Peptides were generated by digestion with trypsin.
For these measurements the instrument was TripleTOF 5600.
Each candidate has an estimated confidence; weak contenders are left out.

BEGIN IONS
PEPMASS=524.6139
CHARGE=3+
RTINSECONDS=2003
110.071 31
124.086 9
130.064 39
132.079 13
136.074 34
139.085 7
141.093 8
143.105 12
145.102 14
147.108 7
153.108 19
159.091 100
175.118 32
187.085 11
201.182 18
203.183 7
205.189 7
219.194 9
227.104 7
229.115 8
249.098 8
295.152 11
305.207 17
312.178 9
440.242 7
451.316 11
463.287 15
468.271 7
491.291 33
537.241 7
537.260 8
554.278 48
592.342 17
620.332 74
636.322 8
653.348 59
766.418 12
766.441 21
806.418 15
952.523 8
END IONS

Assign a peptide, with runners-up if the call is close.
- [iTRAQ8plex]-WEWLVNQHR, probability 99%

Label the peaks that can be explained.
y1 at 175.118 | y2 at 312.178 | y3 at 440.242 | y4 at 554.278 | y5 at 653.348 | y6 at 766.441 | y7 at 952.523 | b1 at 491.291 | b2 at 620.332 | b3 at 806.418 | y2-NH3 at 295.152 | y4-NH3 at 537.260 | y5-NH3 at 636.322 | a2 at 592.342 | imm. H at 110.071 | imm. W at 159.091

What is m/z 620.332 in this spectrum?
The peak at m/z 620.332 is the ion b2, which here means the first 2 residues (WE), charge 1+.